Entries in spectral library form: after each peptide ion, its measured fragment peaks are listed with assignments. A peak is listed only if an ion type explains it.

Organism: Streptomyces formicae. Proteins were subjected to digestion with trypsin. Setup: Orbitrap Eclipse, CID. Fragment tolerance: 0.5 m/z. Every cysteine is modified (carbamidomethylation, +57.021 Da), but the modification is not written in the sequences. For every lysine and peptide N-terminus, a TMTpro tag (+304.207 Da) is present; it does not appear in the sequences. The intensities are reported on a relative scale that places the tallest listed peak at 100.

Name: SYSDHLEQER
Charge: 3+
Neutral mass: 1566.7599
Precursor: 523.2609
175.06[5] (y1)
406.15[40] (y6++)
432.23[14] (y3)
438.69[6] (b5-H2O++)
447.68[63] (b5++)
463.67[4] (y7++)
504.24[23] (b6++)
517.34[100] (parent-H2O+++)
561.24[50] (y4)
562.20[9] (y4 isotope)
568.76[15] (b7++)
632.76[7] (b8++)
642.33[5] (b3)
674.37[46] (y5)
675.31[11] (y5 isotope)
697.20[20] (b9++)
757.35[45] (b4)
758.40[11] (b4 isotope)
811.38[4] (y6)
Match confidence: 0.99

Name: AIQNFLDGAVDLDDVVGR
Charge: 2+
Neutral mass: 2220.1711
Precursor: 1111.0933
376.15[28] (b1)
430.30[35] (y4)
489.28[29] (b2)
545.25[66] (y5)
546.21[25] (y5 isotope)
617.32[29] (b3)
731.39[31] (b4)
773.38[100] (y7)
878.48[45] (b5)
879.44[30] (b5 isotope)
888.44[33] (y8)
991.55[37] (b6)
992.53[27] (b6 isotope)
1089.56[20] (b7-NH3)
1115.55[26] (y11)
1230.55[25] (y12)
1234.56[17] (b9)
1333.77[30] (b10)
1334.69[28] (b10 isotope)
1343.63[18] (y13)
1448.70[51] (b11)
Match confidence: 0.99

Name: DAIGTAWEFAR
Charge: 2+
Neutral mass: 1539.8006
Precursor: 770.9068
393.22[20] (y3)
420.24[55] (b1)
491.31[16] (b2)
522.34[10] (y4)
604.35[25] (b3)
744.41[17] (b5-H2O)
761.94[64] (parent-H2O++)
833.44[29] (b6)
937.42[46] (y8)
1019.50[14] (b7)
1050.51[18] (y9)
1121.56[100] (y10)
1122.55[18] (y10 isotope)
1148.56[41] (b8)
1295.62[10] (b9)
1366.63[12] (b10)
Match confidence: 0.99

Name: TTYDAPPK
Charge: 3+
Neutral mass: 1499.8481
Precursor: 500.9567
323.19[100] (y3++)
428.72[8] (b5++)
451.27[9] (y1)
468.71[9] (b6-H2O++ or b6-NH3++)
477.21[21] (b6++)
548.37[23] (y2)
549.28[4] (y2 isotope)
645.33[11] (y3)
856.48[37] (b5)
857.35[10] (b5 isotope)
Match confidence: 0.99

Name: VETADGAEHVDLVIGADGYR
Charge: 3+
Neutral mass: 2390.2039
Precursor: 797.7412
395.18[29] (y3)
581.18[9] (y5)
607.77[92] (b9++)
638.23[37] (y6)
657.33[47] (b10++)
714.85[75] (b11++)
751.35[59] (y7)
758.19[10] (y14++)
771.25[52] (b12++)
786.77[20] (y15++)
820.36[35] (b5)
820.84[43] (b13++)
850.46[29] (y8)
877.45[28] (b6)
877.90[10] (b14++)
948.53[11] (b7)
963.54[28] (y9)
998.99[41] (b17++)
1077.50[57] (b8)
1078.54[100] (y10)
1079.49[30] (y10 isotope)
1177.56[32] (y11)
1178.63[16] (y11 isotope)
1314.72[9] (y12)
Match confidence: 0.99